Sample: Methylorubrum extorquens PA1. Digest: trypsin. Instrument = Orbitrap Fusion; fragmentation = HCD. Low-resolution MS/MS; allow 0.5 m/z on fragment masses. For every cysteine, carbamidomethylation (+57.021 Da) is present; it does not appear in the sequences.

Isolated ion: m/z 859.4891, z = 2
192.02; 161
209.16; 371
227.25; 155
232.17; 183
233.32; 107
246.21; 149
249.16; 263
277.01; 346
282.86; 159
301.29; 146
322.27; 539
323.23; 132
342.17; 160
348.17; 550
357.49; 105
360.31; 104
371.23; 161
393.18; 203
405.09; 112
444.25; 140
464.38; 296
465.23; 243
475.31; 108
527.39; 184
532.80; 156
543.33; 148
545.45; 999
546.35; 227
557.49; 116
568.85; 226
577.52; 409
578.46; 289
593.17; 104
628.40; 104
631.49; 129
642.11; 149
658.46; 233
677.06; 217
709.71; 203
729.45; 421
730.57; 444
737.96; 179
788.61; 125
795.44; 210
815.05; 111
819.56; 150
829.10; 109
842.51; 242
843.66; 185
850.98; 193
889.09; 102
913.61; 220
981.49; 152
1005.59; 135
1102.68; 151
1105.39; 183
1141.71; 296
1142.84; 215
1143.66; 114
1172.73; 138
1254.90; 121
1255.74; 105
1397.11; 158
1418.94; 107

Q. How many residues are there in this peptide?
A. It contains 18 residues.

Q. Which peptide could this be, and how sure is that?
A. AHLAAIGELLAQGGAIGR (99%)

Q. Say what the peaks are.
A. 232.17 is y2, 658.46 is y7, 729.45 is y8, 842.51 is y9, 1141.71 is y12, 1254.90 is y13, 209.16 is b2, 322.27 is b3, 393.18 is b4, 464.38 is b5, 577.52 is b6, 1142.84 is y12 M+1, 1255.74 is y13 M+1

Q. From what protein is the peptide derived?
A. YicC family protein (KEC54_11470, A0AAX3WPE8), residues 240 to 257.

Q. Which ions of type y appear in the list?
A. y2, y7, y8, y9, y12 and y13.

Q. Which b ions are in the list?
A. b2, b3, b4, b5 and b6.